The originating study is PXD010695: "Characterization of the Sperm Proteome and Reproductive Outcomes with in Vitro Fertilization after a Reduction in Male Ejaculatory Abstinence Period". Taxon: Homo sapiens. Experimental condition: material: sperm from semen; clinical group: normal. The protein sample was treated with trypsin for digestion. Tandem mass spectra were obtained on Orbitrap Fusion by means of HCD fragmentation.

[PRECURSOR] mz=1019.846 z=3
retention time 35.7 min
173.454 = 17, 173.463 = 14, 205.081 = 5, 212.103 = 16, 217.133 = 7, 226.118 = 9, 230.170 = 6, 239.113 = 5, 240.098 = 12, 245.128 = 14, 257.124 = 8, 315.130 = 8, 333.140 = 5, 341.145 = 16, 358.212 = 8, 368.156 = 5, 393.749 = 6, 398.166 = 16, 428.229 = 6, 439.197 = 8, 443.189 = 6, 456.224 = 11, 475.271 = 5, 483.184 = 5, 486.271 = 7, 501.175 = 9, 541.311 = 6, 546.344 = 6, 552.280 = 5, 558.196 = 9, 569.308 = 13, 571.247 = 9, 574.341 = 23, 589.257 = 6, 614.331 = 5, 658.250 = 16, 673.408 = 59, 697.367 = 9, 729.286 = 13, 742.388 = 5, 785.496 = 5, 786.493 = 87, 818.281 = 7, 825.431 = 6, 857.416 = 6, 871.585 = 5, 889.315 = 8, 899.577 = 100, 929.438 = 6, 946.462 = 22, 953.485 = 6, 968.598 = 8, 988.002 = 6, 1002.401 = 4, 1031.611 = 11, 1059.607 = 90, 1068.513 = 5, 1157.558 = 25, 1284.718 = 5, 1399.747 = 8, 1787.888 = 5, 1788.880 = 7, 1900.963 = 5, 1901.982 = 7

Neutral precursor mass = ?
The neutral mass is 3056.516 Da, from (m/z − 1.00728) × 3.

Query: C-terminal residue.
Alanine (A)

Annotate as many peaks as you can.
899.577 (b(7)), 1059.607 (b(8)), 786.493 (b(6)), 673.408 (b(5)), 1157.558 (y(10)), 574.341 (b(4)), 946.462 (y(8)), 341.145 (PQD internal), 212.103 (PN internal), 398.166 (PQDG internal), 658.250 (PQDGME internal), 245.128 (PF internal), 569.308 (PNPFI internal), 456.224 (PNPF internal), 1031.611 (a(8)), 697.367 (PNPFIQ internal), 501.175 (C[Carbamidomethyl]PQD internal), 571.247 (y(5)-H2O), 226.118 (PQ internal), 257.124 (QQ internal), 1399.747 (b(11)), 358.212 (PFI internal), 315.130 (y(3)-H2O), 486.271 (VLIC[Carbamidomethyl] internal), 1788.880 (b(15) isotope), 217.133 (PF-CO internal), 589.257 (y(5)), 230.170 (whole tag), 443.189 (y(4)-H2O), 929.438 (y(8)-NH3), 546.344 (a(4)), 475.271 (b(3)), 1284.718 (b(10)), 614.331 (PFIQQ internal), 333.140 (y(3)), 742.388 (PFIQQQ internal), 1900.963 (b(16)), 205.081 (y(2)), 871.585 (a(7)), 1787.888 (b(15))

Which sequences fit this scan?
[TMT6plex]-GTSVVLIC[Carbamidomethyl]PQDGMEAIPNPFIQQQDA
Reliability: near certain, 99%

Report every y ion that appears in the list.
y2, y3, y5, y8 and y10.